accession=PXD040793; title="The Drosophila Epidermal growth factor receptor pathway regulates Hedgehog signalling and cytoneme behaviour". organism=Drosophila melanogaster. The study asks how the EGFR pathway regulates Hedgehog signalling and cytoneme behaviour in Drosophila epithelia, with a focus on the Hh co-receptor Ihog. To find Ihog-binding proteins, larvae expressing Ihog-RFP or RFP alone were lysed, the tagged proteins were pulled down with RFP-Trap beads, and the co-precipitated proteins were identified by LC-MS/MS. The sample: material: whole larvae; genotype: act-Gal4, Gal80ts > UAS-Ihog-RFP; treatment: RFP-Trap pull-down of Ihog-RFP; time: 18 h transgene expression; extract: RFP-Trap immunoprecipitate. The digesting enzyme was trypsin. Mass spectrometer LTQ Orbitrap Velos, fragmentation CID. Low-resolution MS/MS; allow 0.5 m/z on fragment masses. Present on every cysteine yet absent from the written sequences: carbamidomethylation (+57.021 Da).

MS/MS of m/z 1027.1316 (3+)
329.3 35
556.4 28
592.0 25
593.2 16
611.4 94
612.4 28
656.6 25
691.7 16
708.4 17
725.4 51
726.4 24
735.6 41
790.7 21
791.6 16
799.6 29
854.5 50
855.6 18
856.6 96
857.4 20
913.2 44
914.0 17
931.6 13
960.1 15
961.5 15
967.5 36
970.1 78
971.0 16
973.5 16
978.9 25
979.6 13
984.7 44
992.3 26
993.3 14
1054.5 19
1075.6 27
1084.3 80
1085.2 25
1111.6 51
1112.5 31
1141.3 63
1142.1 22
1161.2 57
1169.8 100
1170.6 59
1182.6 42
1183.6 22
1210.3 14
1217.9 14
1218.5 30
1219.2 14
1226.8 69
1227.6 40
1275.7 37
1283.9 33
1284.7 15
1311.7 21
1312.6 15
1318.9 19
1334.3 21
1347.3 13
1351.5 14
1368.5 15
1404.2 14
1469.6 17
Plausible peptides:
1) AGGSNGSNNGNNNN(-nh3)LNQSAEAGSIENPGKPGR (25%)
2) AGGSNGSNNGNN(-nh3)NNLNQSAEAGSIENPGKPGR (15%)
3) AGGSNGSNNGNNN(-nh3)NLNQSAEAGSIENPGKPGR (15%)
4) AGGSNGSNNGN(-nh3)NNNLNQSAEAGSIENPGKPGR (10%)
Marked peaks (best match):
| m/z | ion |
|---|---|
| 329.3 | y3 |
| 556.4 | y11^2 |
| 592.0 | y12^2 |
| 611.4 | y6 |
| 612.4 | y6 13C |
| 656.6 | y13^2 |
| 708.4 | y7-NH3 |
| 725.4 | y7 |
| 726.4 | y7 13C |
| 735.6 | y15^2 |
| 799.6 | y16^2 |
| 854.5 | y8 |
| 855.6 | y8 13C |
| 856.6 | y17^2 |
| 913.2 | y18^2 |
| 961.5 | y19^2 |
| 967.5 | y9 |
| 984.7 | y30^3 or b21^2 |
| 1054.5 | y10 |
| 1075.6 | y21^2 |
| 1111.6 | y11 |
| 1112.5 | y11 13C |
| 1161.2 | y23^2 |
| 1182.6 | y12 |
| 1183.6 | y12 13C |
| 1218.5 | y24^2 |
| 1283.9 | b27^2 |
| 1311.7 | y13 |
| 1312.6 | y13 13C |
| 1318.9 | y26^2 |
| 1347.3 | y27^2 |
| 1351.5 | b15-NH3 |
| 1368.5 | b15 |
| 1404.2 | y28^2 |
| 1469.6 | y15 |